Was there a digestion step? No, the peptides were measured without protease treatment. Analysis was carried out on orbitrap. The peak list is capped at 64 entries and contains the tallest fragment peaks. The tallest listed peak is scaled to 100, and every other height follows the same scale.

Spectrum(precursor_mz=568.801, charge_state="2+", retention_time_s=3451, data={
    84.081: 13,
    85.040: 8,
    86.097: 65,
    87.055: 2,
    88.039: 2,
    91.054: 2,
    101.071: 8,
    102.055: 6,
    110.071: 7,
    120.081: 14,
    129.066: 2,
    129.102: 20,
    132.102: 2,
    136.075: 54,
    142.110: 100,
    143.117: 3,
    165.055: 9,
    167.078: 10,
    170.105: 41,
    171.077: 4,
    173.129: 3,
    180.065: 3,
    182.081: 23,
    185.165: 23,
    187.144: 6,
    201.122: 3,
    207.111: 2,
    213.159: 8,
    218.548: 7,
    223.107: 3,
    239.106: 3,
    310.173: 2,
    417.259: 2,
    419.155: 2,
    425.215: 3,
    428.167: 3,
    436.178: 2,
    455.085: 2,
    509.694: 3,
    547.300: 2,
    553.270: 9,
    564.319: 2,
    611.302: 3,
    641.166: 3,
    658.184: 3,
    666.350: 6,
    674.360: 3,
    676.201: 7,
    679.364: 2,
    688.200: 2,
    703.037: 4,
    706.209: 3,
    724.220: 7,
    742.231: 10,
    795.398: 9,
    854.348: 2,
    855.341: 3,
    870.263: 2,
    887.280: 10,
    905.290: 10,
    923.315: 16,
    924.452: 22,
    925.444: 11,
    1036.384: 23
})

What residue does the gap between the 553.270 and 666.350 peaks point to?
A residue mass of 113.084, that of leucine or isoleucine (L/I), matches the observed gap of 113.080.

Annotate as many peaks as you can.
  182.081 y1 +Y
  425.215 y3 +SR
  553.270 y4 +Q
  666.350 y5 +L
  795.398 y6 +E
  924.452 y7 +E
  213.159 b2 +LV
  185.165 a2
  86.097 immonium L/I
  101.071 immonium Q
  102.055 immonium E
  136.075 immonium Y

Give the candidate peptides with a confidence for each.
LVEELQSRY 99%

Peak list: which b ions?
b2.